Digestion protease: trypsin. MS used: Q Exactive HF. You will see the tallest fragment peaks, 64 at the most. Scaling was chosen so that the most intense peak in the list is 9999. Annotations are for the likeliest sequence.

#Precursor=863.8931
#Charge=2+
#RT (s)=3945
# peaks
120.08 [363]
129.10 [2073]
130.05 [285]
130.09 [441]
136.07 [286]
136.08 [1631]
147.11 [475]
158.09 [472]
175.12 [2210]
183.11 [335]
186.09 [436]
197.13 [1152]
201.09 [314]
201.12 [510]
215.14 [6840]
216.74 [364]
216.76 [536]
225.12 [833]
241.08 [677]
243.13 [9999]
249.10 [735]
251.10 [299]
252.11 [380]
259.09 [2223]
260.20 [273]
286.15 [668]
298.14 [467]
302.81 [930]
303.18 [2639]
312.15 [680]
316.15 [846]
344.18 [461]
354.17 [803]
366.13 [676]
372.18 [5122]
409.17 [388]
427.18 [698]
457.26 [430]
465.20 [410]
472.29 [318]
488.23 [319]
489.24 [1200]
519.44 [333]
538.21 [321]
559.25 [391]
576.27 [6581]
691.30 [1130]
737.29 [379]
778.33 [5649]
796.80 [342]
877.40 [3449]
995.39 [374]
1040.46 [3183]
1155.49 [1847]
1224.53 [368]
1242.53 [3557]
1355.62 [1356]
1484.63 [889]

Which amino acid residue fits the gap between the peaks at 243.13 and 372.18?
Observed 129.05, residue mass 129.04, matched to glutamate (E).

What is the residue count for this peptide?
A total of 15 residues.

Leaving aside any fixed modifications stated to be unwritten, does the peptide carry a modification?
No, nothing to report.

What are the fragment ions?
136.08  imm Y
158.09  y1-NH3
175.12  y1
183.11  internal LS-H2O
201.12  internal LS
215.14  a2
225.12  b2-H2O
241.08  internal EE-H2O
243.13  b2
259.09  internal EE
286.15  y2-NH3
298.14  internal LSD-H2O
303.18  y2
316.15  internal LSD
344.18  a3
354.17  b3-H2O
366.13  internal SDY
372.18  b3
465.20  internal SDYV
489.24  y4
559.25  y5-NH3
576.27  y5
691.30  y6
778.33  y7
877.40  y8
1040.46  y9
1155.49  y10
1242.53  y11
1355.62  y12

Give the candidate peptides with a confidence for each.
* IEELSDYVSDSGEQR: near certain

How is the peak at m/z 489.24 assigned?
The peak at m/z 489.24 belongs to y4, i.e. the last 4 residues (GEQR), charge 1+.

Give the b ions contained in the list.
b2 and b3.